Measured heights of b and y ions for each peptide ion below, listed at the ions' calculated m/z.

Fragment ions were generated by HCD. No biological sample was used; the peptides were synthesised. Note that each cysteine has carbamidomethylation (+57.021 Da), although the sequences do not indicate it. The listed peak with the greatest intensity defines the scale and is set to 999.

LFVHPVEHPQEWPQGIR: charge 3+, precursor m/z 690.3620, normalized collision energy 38
175.119 324 y1
261.160 520 b2
285.672 42 y5^2
288.203 14 y2
345.224 84 y3
473.283 42 y4
497.287 169 b4
555.788 127 y9^2
570.336 788 y5
624.318 113 y10^2
693.408 28 b6
738.373 56 y12^2
756.415 520 y6
786.900 324 y13^2
822.451 113 b7
855.429 42 y14^2
885.458 408 y7
959.510 70 b8
1013.516 253 y8
1110.569 999 y9
1247.628 127 y10
1376.671 56 y11
1475.739 28 y12
1572.792 42 y13

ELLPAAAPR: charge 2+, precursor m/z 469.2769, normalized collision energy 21
243.134 420 b2
272.172 30 y2
291.672 999 y6^2
343.209 60 y3
348.214 200 y7^2
356.218 140 b3
414.246 60 y4
485.283 50 y5
582.336 919 y6
695.420 80 y7

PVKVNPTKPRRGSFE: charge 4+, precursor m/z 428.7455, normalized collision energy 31
148.060 102 y1
197.128 82 b2
269.671 20 b5^2
325.223 41 b3
392.216 347 y10^3
424.292 102 b4
488.770 163 y8^2
505.951 428 y13^3
522.307 20 b14^3
538.335 20 b5
538.974 469 y14^3
587.820 999 y10^2
644.841 306 y11^2
694.376 591 y12^2
758.423 61 y13^2

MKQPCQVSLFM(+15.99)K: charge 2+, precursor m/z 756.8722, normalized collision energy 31
147.113 70 y1
260.143 539 b2
294.148 140 y2
388.201 999 b3
441.217 110 y3
554.301 60 y4
563.275 90 y9^2
627.305 30 y10^2
641.333 200 y5
691.352 40 y11^2
740.401 80 y6
773.343 10 b6
868.460 40 y7
872.412 30 b7
959.444 20 b8
1028.490 40 y8
1072.528 30 b9
1125.543 639 y9
1219.596 30 b10
1253.602 40 y10

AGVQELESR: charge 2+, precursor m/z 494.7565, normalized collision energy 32
129.066 60 b2
175.119 70 y1
228.134 310 b3
252.642 50 y4^2
262.151 440 y2
356.193 40 b4
381.193 80 y6^2
391.194 300 y3
430.727 30 y7^2
485.235 30 b5
504.278 519 y4
633.320 929 y5
761.379 999 y6
860.447 70 y7
917.469 90 y8

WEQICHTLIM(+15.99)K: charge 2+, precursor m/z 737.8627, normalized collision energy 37
147.113 370 y1
294.148 999 y2
316.129 689 b2
407.232 220 y3
444.188 539 b3
459.730 70 y7^2
520.316 210 y4
621.364 80 y5
758.423 200 y6
918.454 370 y7
955.409 230 b7
1031.538 110 y8
1068.493 100 b8

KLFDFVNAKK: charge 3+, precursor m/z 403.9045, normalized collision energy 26
147.113 70 y1
230.648 70 y4^2
242.186 30 b2
275.208 130 y2
280.182 60 y5^2
346.245 170 y3
353.716 110 y6^2
389.255 60 b3
411.229 20 y7^2
460.288 999 y4
484.764 190 y8^2
504.282 430 b4
541.306 160 y9^2
559.356 220 y5
651.350 669 b5
706.425 120 y6
750.419 60 b6
821.452 170 y7
968.520 50 y8

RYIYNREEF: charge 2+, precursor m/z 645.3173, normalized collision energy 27
166.086 151 y1
320.172 76 b2
433.256 212 b3
433.735 318 b6^2
498.257 439 b7^2
562.778 999 b8^2
596.319 151 b4
710.362 136 b5
857.379 106 y6
970.463 136 y7
1133.526 484 y8